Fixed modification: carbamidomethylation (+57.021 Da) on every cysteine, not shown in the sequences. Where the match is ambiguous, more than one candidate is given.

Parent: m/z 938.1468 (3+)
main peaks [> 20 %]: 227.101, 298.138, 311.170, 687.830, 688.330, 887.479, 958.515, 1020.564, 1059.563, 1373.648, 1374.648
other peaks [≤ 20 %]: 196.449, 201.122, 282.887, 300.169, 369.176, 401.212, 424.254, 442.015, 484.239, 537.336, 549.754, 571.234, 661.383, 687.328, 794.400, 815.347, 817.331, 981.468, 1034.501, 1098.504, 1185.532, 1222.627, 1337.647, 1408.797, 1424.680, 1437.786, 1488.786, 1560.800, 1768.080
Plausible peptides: {"TEGPVPNVILPEAASDYTAPEINSSIK": 0.90}
Mods: none; Elemental formula: C124H198N30O44; Share of listed intensity explained: 50%; Bonds covered: 10 of 26; Protein's organism: Sparus aurata; Measured neutral mass: 2811.419 Da; Specificity: one end was not made by the enzyme; Order not shown by the fragments: T1-V5, P6-V8, P11-A14, P20-E21, I22-K27
Identified fragments: y6 at 661.38; y8 +PE at 887.48; y9 +A at 958.52; y10 +T at 1059.56; y11 +Y at 1222.63; y12 +D at 1337.65; y13 +S at 1424.68; b5 at 484.24; b8 +PNV at 794.40; b10 +IL at 1020.56; PEA internal at 298.14; VPN internal at 311.17; PEAA internal at 369.18; PNVI internal at 424.25; PNVIL internal at 537.34; PEAASD internal at 571.23

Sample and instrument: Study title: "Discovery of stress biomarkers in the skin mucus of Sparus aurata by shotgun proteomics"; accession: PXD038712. The sample was taken from Sparus aurata. Gilthead seabream were exposed to mild and more intense levels of different stressors (overcrowding, repeated net-handling, hypoxia) in triplicate tanks, with four fish per tank sampled. Skin mucus proteomes were profiled by shotgun proteomics to find minimally invasive stress biomarkers and stress-related pathway changes. Sample details: material: skin mucus; treatment: hypoxia. The enzyme used for digestion was trypsin. Instrument = Q Exactive.